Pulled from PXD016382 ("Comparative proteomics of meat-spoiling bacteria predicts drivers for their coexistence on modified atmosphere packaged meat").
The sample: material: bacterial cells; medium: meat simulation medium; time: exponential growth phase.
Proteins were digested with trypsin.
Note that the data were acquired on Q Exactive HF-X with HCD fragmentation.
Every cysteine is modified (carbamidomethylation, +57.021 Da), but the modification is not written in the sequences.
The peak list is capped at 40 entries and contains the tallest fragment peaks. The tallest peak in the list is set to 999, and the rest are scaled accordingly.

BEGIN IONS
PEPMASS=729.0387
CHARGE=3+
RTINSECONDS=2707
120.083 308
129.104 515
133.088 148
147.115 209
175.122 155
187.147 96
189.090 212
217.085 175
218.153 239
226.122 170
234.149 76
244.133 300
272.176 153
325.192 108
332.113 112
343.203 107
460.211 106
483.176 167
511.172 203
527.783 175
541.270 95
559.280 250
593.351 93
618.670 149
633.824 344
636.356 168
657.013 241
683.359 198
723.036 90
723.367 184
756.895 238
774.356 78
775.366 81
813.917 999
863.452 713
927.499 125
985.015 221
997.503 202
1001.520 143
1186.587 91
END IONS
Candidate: SEDKVNFVPDRFDAQYVR (almost certain, 99%)
Chemical formula: C97H145N27O31; Monoisotopic mass: 2184.0600 Da; Mass error: +15.7 ppm; Matched intensity: 67%; Cleavages seen: 10 of 17; Protein: Valine--tRNA ligase (valS, A0A291C1F8); Observed mass: 2184.094 Da; Order not shown by the fragments: S1-E2, P9-D10, R11-D13, A14-V17
Fragment annotation: y1 +R at 175.122 | y5 at 636.356 | y8 2+ +RFD at 527.783 | y10 2+ +PD at 633.824 | y11 2+ +V at 683.359 | y12 2+ +F at 756.895 | y13 2+ +N at 813.917 | y14 2+ +V at 863.452 | y15 2+ +K at 927.499 | y15 3+ at 618.670 | y16 2+ +D at 985.015 | y16 3+ at 657.013 | b2 +SE at 217.085 | b3 +D at 332.113 | b4 +K at 460.211 | b5 +V at 559.280 | b5-H2O at 541.270 | a2 at 189.090 | prec-H2O 3+ at 723.036 | prec-NH3 3+ at 723.367 | internal DK at 244.133 | internal DKV at 343.203 | immonium F at 120.083